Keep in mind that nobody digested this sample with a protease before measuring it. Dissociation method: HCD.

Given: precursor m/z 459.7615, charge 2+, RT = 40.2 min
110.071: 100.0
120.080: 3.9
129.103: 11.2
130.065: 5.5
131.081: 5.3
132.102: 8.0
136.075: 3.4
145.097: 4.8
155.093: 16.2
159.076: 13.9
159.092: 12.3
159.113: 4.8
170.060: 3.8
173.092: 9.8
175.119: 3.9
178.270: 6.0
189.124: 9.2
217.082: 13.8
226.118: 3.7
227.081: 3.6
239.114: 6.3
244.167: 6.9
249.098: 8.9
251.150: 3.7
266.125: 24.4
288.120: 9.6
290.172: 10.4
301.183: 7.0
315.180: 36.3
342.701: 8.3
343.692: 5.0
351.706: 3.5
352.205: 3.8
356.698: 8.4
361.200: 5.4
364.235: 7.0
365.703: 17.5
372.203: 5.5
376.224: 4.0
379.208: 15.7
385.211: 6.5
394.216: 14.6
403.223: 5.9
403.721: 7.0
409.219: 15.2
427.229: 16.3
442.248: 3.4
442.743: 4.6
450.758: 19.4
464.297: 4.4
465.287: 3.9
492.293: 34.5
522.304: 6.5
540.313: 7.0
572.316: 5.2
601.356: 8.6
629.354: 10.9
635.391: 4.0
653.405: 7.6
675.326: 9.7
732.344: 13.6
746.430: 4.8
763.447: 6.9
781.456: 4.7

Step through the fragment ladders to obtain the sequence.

The precursor at m/z 459.7615, charge 2+, has a neutral mass of 917.508 Da.

y series, C-terminal residue first, counted from water plus a proton (19.018):
y1 132.102: +113.084 = L/I
y2 189.124: +57.022 = G
y3 290.172: +101.048 = T
y4 427.229: +137.057 = H
y5 540.313: +113.084 = L/I
y6 653.405: +113.092 = L/I
y7 781.456: +128.051 = Q
Mass difference, last y ion to MH+: 137.06 = H

b series, reading in from the N-terminus, initial value a proton (1.007):
b2 266.125: +265.118 = a gap, perhaps H + Q
b3 379.208: +113.083 = L/I
b4 492.293: +113.085 = L/I
b5 629.354: +137.061 = H
From the last b ion to the whole peptide (MH+, less water): 271.15 = a stretch of undetermined residues

The match is HQIIHTGL (calculated mass 917.508 Da). Caveat: nothing in these steps tells L from I.

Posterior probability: 99%
Fragment matches: {"imm. H": 110.071, "b5²⁺": 315.180, "b4": 492.293, "b2": 266.125, "precursor-H2O²⁺": 450.758, "b6²⁺": 365.703, "y4": 427.229, "b3": 379.208, "y4-H2O": 409.219, "b7²⁺": 394.216, "internal TG": 159.076, "b5": 629.354, "y3": 290.172, "y2": 189.124, "b2-NH3": 249.098, "a5": 601.356, "b6-H2O²⁺": 356.698, "y1": 132.102, "y6": 653.405, "y5": 540.313, "internal IIH": 364.235, "y7-H2O": 763.447, "b7-H2O²⁺": 385.211, "y5-H2O": 522.304, "internal HT": 239.114, "b3-H2O": 361.200, "internal TG-CO": 131.081, "y7": 781.456, "a4": 464.297, "y6-H2O": 635.391, "internal IH": 251.150}